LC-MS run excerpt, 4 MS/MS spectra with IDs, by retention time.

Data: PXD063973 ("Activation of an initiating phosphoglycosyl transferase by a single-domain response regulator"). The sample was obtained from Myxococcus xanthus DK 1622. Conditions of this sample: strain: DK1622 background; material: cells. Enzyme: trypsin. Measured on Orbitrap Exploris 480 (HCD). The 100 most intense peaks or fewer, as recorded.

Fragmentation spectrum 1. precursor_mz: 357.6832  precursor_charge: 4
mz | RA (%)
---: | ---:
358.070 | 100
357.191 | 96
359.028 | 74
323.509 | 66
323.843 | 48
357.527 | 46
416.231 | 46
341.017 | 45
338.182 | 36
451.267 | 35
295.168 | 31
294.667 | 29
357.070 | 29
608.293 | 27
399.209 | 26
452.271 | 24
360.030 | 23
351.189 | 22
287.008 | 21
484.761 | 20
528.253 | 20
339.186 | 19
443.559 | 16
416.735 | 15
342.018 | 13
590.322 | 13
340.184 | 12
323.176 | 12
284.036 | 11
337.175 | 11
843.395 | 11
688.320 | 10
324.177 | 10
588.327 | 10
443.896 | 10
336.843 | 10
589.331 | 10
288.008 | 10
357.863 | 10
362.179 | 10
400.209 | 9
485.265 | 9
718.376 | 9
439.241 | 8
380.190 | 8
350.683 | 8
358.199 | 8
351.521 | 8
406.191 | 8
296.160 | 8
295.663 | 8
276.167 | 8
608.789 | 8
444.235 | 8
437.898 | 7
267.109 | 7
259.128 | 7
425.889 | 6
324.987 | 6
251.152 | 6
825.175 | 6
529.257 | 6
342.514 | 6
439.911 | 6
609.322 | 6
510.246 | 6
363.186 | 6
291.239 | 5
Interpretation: VLDKESDLESHR
Conf.: 0.90
Organism: Myxococcus xanthus
Matched peaks: 399.209 y3+ +SHR, 528.253 y4+ +E, 843.395 y7+ +SDL, 608.293 y10++ +DKE, 443.559 y11+++ +L, 510.246 y4-H2O+, 400.209 y3+ M+1, 443.896 y11+++ M+1, 444.235 y11+++ M+2, 529.257 y4+ M+1

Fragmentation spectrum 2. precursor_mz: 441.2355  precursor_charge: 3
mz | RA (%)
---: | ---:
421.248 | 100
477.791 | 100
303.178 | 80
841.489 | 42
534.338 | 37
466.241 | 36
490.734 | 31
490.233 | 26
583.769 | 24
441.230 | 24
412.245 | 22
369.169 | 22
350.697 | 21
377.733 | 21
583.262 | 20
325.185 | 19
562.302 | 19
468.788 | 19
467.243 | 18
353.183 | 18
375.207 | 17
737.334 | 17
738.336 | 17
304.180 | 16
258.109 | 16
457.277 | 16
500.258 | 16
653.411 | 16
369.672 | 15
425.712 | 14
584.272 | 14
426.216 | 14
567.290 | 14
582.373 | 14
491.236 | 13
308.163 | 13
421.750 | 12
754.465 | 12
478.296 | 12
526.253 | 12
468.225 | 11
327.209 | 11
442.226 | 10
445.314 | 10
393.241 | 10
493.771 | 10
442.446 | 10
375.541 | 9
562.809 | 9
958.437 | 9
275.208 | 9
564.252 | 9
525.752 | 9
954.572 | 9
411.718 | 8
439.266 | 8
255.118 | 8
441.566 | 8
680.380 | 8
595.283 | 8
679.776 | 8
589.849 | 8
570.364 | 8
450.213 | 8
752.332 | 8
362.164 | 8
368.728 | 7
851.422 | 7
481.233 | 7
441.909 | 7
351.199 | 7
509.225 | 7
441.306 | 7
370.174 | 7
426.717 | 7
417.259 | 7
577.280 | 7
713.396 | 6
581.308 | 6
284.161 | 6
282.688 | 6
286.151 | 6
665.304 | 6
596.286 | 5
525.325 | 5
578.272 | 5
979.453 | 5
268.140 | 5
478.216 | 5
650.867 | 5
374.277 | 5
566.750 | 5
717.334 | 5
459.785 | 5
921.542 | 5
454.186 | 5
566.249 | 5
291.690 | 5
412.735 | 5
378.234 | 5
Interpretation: KGAVTISTNM[Oxidation]AGR
Conf.: 0.90
Organism: Myxococcus xanthus
Matched peaks: 303.178 y3+ +AGR, 450.213 y4+ +M[Oxidation], 564.252 y5+ +N, 665.304 y6+ +T, 752.332 y7+ +S, 457.277 b5+, 570.364 b6+ +I, 286.151 y3-NH3+, 500.258 y5-CH4SO+, 439.266 b5-H2O+, 304.180 y3+ M+1

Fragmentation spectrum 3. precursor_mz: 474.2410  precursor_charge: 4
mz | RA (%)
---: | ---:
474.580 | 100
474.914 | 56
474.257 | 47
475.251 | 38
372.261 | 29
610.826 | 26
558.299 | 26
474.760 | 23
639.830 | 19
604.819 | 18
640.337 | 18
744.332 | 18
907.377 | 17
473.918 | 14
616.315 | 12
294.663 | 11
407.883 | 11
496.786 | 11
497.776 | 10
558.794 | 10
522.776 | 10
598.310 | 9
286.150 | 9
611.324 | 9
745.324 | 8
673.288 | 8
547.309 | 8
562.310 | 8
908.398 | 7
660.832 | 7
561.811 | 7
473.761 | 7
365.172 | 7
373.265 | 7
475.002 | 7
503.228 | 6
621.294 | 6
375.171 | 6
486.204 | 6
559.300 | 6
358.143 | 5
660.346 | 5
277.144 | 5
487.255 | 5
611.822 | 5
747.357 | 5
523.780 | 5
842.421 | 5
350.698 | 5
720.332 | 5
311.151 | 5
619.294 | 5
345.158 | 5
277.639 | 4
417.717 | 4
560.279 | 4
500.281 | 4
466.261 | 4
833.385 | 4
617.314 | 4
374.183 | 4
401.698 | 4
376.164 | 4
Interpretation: QVM[Oxidation]QIYAATNRDDPKK
Conf.: 0.90
Organism: Myxococcus xanthus
Matched peaks: 372.261 y3+ +PKK, 487.255 y8++, 522.776 y9++ +A, 558.299 y10++ +A, 639.830 y11++ +Y, 375.171 b3+ +QVM[Oxidation], 503.228 b4+ +Q, 616.315 b5+ +I, 358.143 b3-NH3+, 486.204 b4-NH3+, 598.310 b5-H2O+, 833.385 b7-NH3+, 373.265 y3+ M+1, 617.314 b5+ M+1, 640.337 y11++ M+1

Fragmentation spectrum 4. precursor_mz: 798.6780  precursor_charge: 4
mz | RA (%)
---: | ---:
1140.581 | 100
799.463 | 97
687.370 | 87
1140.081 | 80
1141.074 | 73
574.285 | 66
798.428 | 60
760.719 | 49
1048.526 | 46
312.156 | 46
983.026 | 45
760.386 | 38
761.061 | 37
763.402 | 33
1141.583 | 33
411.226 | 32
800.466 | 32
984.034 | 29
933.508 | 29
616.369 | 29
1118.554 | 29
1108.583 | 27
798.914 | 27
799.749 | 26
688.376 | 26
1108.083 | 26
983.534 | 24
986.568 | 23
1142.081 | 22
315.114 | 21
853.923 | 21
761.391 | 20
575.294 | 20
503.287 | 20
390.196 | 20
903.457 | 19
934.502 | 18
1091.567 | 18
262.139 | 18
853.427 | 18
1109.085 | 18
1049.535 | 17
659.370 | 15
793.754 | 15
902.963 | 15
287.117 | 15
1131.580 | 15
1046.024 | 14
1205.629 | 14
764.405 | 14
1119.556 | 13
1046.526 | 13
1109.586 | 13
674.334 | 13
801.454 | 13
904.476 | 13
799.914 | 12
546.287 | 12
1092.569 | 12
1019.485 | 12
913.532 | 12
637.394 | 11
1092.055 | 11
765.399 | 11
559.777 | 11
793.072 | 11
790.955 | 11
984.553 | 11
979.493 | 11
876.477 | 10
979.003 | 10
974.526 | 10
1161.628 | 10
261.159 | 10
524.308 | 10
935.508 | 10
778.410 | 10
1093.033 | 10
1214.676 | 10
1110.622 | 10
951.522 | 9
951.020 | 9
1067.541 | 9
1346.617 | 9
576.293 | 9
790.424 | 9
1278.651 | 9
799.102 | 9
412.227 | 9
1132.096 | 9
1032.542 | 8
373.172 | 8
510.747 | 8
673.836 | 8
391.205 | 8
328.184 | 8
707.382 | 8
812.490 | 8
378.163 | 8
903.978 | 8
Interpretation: IIPVDVYIPGC[Carbamidomethyl]PPRPEQVLDGLM[Oxidation]LLQDK
Conf.: 0.90
Organism: Myxococcus xanthus
Matched peaks: 262.139 y2+ +DK, 390.196 y3+ +Q, 503.287 y4+ +L, 616.369 y5+ +L, 763.402 y6+ +M[Oxidation], 876.477 y7+ +L, 933.508 y8+ +G, 1048.526 y9+ +D, 1161.628 y10+ +L, 983.026 y17++, 1091.567 y19++ +GC[Carbamidomethyl], 1140.081 y20++ +P, 760.386 y20+++, 637.394 b6+, 913.532 b8+ +YI, 373.172 y3-NH3+, 812.490 y7-CH4SO+, 974.526 y17-NH3++, 1108.083 y20-CH4SO++, 1131.580 y20-NH3++, 312.156 int(PVD), 315.114 int(PGC[Carbamidomethyl]), 378.163 int(DVY), 411.226 int(PVDV), 574.285 int(PVDVY), 687.370 int(PVDVYI), 707.382 int(PRPEQV), 412.227 int(PVDV) M+1, 575.294 int(PVDVY) M+1, 576.293 int(PVDVY) M+2, 688.376 int(PVDVYI) M+1, 760.719 y20+++ M+1, 764.405 y6+ M+1, 983.534 y17++ M+1, 984.034 y17++ M+2, 1049.535 y9+ M+1, 1108.583 y20-CH4SO++ M+1, 1109.085 y20-CH4SO++ M+2, 1109.586 y20-CH4SO++ M+3, 1140.581 y20++ M+1, 1141.074 y20++ M+2, 1141.583 y20++ M+3